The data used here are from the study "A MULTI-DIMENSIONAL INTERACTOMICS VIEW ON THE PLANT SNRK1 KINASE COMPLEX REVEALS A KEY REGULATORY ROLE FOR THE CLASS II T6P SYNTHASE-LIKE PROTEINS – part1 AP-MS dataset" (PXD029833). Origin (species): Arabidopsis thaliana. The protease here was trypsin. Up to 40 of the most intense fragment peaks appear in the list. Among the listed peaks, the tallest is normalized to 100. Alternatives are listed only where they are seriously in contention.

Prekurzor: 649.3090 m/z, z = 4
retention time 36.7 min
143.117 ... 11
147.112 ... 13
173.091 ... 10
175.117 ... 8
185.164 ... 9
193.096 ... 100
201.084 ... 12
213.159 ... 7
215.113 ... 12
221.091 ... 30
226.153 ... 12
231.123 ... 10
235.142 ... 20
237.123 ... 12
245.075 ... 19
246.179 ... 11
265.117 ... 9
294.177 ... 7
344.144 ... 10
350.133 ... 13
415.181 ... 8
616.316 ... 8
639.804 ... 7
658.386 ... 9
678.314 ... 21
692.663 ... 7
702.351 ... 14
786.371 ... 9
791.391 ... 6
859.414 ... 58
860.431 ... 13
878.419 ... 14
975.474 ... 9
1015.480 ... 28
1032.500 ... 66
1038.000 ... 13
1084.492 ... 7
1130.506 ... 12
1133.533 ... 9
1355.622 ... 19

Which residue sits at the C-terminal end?
K (lysine).

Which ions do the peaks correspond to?
147.112	y(1)
173.091	int. EA-CO
193.096	a(2)
201.084	int. EA
221.091	b(2)
226.153	int. PK
245.075	int. DE
246.179	y(2)
344.144	int. VDE
350.133	b(3)
415.181	int. EAVD
678.314	y(11)^2
791.391	y(6)
859.414	y(14)^2
878.419	y(7)
1015.480	y(8)
1038.000	y(17)^2
1130.506	y(9)
1355.622	y(11)

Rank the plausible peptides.
GYEAVDEIPKHPQN[+0.9840]HSTWEEVK, 95%